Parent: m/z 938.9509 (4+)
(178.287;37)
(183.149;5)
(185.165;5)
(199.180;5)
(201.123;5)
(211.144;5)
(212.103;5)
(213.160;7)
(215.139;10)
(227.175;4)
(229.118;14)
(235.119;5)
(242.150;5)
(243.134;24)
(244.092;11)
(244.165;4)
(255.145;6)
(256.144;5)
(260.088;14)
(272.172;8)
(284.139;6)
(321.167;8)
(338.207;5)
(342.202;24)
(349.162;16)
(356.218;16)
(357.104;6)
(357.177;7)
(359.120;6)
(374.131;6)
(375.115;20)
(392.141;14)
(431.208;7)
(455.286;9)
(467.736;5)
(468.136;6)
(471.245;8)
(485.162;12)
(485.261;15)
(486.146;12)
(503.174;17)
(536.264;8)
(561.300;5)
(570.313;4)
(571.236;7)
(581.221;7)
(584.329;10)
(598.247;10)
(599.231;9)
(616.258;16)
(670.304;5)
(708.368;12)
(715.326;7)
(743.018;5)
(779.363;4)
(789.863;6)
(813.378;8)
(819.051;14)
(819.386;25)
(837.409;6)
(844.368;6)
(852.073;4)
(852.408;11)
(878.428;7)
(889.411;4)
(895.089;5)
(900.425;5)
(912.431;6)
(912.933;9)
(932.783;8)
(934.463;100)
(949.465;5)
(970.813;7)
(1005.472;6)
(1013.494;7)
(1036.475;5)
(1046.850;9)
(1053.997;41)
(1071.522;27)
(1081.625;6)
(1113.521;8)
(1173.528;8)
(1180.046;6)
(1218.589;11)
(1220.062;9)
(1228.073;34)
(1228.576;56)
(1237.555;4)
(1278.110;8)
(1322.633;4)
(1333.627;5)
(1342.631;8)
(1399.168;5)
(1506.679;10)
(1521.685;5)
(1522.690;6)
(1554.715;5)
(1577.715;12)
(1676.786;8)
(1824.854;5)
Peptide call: SGDDQLVEIIEVPNHPWFVAC[+57.0215]QFHPEFTSTPR - confident, 99%
Elemental formula: C170H246N44O51S
Calculated mass: 3751.7729 Da
Bond coverage: 23 of 31
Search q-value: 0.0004
Protein: CTP synthase (pyrG, P0A7E7)
Precursor neutral mass: 3751.774 Da
Order not fixed by the main ion series: S1-D3, P13-H15, C21-Q22, T28-T30, P31-R32
Peak labels: 272.17 -> y2, 561.30 -> y5, 708.37 -> y6, 837.41 -> y7, 934.46 -> y8, 467.74 -> y8++, 1071.52 -> y9, 536.26 -> y9++, 1218.59 -> y10, 1506.68 -> y12, 1577.72 -> y13, 1676.79 -> y14, 912.43 -> y15++, 1005.47 -> y16++, 1054.00 -> y17++, 1228.07 -> y20++, 819.05 -> y20+++, 852.07 -> y21+++, 895.09 -> y22+++, 932.78 -> y23+++, 1013.49 -> y25+++, 260.09 -> b3, 375.12 -> b4, 503.17 -> b5, 616.26 -> b6, 715.33 -> b7, 844.37 -> b8, 255.15 -> y2-NH3, 1113.52 -> y18-H2O++, 1333.63 -> y22-NH3++, 1824.85 -> y31-NH3++, 357.10 -> b4-H2O, 485.16 -> b5-H2O, 486.15 -> b5-NH3, 598.25 -> b6-H2O, 599.23 -> b6-NH3, 185.17 -> LV-CO internal, 199.18 -> II-CO internal, 201.12 -> VE-CO internal, 212.10 -> PN internal, 213.16 -> LV internal, 215.14 -> EI-CO internal, 227.18 -> II internal, 229.12 -> VE internal, 235.12 -> HP internal, 242.15 -> QL internal, 243.13 -> EI internal, 244.09 -> DQ internal, 256.14 -> PW-CO internal, 284.14 -> PW internal, 338.21 -> EII-H2O internal, 342.20 -> LVE internal, 349.16 -> PNH internal, 356.22 -> EII internal, 357.18 -> DQL internal, 359.12 -> DDQ internal, 431.21 -> PWF internal, 455.29 -> LVEI internal, 485.26 -> EIIE internal, 779.36 -> PNHPWF internal, 819.39 -> y20+++ isotope, 852.41 -> y21+++ isotope, 912.93 -> y15++ isotope, 1228.58 -> y20++ isotope

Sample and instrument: This one is from Escherichia coli. Experimental condition: run type: fraction series; strain: K12; material: affinity pull-down eluate from cell lysate; genotype: SPA-tagged nusG; treatment: anti-FLAG pull-down, bait NusG; extract: sulfo-SDA crosslinked tryptic peptides, peptide size exclusion fraction; fraction: SEC fraction 06. The proteins underwent trypsin digestion. Instrument = Orbitrap Fusion Lumos.